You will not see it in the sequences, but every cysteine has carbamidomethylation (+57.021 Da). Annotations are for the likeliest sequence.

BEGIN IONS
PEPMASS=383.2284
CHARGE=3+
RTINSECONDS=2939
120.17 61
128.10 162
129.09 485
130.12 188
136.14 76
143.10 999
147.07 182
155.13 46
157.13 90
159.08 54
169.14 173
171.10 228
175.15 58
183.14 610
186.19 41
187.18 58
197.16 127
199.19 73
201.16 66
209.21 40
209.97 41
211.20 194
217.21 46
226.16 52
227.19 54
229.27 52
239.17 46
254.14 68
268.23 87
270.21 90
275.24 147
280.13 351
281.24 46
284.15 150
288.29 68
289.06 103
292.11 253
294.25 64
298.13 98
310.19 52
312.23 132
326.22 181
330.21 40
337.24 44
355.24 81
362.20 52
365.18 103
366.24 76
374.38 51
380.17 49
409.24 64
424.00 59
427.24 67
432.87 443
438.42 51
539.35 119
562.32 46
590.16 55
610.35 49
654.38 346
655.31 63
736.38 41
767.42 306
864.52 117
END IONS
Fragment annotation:
a2+ 143.10
y1-H2O+ 129.09
y7++ 432.87
y5+ 654.38
y6+ 767.42
b2+ 171.10
y1+ 147.07
b3+ 284.15
y2+ 275.24
y4+ 539.35
y7+ 864.52
y7+++ 289.06
y4++ 270.21
imm(Y) 136.14
y5+ M+1 655.31
y3+ 438.42
Best candidate: GILPIDTYKK
Assignment confidence: confident
Alternative assignments: none found
Theoretical neutral mass: 1146.6649 Da; Precursor mass error: -1.3 ppm; Bonds covered: 8 of 9; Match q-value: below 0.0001; Residues whose order the peaks leave open: G1-I2

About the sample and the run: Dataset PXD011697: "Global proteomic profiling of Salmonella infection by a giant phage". The biological material was derived from Salmonella phage SPN3US. Experimental condition: material: cells; medium: M9CA medium with glucose. The digest was prepared with trypsin. Which instrument? Orbitrap Fusion Lumos. Fragment m/z values are accurate only to about 0.5.